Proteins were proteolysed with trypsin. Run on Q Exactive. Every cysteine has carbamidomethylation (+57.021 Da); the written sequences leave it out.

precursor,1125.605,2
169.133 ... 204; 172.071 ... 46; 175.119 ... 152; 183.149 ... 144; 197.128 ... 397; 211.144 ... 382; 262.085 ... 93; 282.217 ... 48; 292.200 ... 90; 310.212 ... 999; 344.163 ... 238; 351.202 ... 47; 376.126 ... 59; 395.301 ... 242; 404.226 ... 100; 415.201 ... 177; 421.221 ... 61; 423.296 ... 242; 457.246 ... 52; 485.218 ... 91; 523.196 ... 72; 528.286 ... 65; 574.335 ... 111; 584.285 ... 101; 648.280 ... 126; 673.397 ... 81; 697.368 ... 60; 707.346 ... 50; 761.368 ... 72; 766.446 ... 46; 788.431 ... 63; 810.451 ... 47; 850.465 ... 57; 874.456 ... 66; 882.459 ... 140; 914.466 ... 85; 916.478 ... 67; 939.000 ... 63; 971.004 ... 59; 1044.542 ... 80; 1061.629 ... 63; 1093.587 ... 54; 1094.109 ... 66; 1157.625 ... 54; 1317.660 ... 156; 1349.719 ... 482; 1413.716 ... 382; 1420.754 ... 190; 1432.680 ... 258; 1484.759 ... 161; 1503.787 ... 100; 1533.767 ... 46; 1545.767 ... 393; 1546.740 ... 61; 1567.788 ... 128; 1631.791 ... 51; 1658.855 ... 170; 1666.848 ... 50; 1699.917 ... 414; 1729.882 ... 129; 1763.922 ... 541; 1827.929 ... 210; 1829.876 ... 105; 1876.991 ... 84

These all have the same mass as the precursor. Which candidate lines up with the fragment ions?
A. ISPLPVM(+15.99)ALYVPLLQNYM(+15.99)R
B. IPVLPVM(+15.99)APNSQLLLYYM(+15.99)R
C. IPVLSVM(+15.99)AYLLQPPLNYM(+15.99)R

Choose B, IPVLPVM(+15.99)APNSQLLLYYM(+15.99)R.

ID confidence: 99%
Marked peaks: 175.12 = y(1), 485.22 = y(3), 648.28 = y(4), 761.37 = y(5), 874.46 = y(6), 1413.72 = y(11), 1484.76 = y(12), 1631.79 = y(13), 1827.93 = y(15), 914.47 = y(15)^2+, 971.00 = y(16)^2+, 211.14 = b(2), 310.21 = b(3), 423.30 = b(4), 766.45 = b(7), 421.22 = y(3)-CH4SO, 584.29 = y(4)-CH4SO, 697.37 = y(5)-CH4SO, 810.45 = y(6)-CH4SO, 1349.72 = y(11)-CH4SO, 1420.75 = y(12)-CH4SO, 1567.79 = y(13)-CH4SO, 1763.92 = y(15)-CH4SO, 882.46 = y(15)-CH4SO^2+, 1876.99 = y(16)-CH4SO, 939.00 = y(16)-CH4SO^2+, 292.20 = b(3)-H2O, 183.15 = a(2), 282.22 = a(3), 395.30 = a(4), 344.16 = int(PVM(+15.99)), 415.20 = int(PVM(+15.99)A), 457.25 = int(LPVM(+15.99))